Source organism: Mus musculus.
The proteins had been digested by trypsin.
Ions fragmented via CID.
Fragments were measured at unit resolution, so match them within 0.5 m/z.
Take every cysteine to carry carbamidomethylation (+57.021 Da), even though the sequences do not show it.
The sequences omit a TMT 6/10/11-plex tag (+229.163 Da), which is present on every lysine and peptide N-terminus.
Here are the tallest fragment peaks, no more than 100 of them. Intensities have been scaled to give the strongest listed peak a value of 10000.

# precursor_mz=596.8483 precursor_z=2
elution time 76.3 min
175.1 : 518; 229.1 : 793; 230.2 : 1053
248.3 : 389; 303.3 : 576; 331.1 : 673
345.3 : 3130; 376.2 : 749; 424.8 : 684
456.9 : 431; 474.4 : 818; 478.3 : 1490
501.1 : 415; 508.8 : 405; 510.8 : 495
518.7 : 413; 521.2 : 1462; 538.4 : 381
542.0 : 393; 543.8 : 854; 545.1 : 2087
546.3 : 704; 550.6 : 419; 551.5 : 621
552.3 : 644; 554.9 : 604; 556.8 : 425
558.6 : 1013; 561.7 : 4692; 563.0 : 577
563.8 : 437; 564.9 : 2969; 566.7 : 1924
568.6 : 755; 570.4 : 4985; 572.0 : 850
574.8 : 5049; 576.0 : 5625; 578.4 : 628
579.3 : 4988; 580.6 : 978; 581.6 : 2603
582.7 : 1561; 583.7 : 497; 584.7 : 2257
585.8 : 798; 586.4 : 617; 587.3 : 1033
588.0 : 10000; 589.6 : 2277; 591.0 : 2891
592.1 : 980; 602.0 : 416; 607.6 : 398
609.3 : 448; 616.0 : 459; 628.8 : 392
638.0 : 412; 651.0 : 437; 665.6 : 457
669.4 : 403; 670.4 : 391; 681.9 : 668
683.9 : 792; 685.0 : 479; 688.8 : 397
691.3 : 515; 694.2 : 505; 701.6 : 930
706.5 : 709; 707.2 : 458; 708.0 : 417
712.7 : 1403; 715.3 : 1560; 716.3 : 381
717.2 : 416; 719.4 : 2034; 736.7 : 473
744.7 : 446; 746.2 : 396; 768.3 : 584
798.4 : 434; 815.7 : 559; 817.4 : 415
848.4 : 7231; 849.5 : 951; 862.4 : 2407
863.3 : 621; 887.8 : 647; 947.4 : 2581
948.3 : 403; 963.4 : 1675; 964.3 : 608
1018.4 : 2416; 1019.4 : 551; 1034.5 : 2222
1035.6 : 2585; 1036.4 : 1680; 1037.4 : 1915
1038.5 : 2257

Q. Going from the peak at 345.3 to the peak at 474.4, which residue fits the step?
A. The separation is 129.1, consistent with glutamate (E) at residue mass 129.0.

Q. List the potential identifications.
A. TFLQEVAR
Estimated confidence: almost certain

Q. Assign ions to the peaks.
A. 588.0 (parent-H2O++), 848.4 (b(5)), 345.3 (y(3)), 947.4 (b(6)), 1018.4 (b(7)), 862.4 (y(7)), 719.4 (b(4)), 715.3 (y(6)), 478.3 (b(2)), 849.5 (b(5) 13C), 474.4 (y(4)), 331.1 (b(1)), 863.3 (y(7) 13C), 303.3 (a(1)), 1019.4 (b(7) 13C), 175.1 (y(1)), 948.3 (b(6) 13C), 716.3 (y(6) 13C)

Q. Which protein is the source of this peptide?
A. Type II inositol 1,4,5-trisphosphate 5-phosphatase (Inpp5b, Q8K337), residues 120 to 127.

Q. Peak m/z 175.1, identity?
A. The ion at m/z 175.1 is y(1), corresponding to the last residue (R), charge 1+.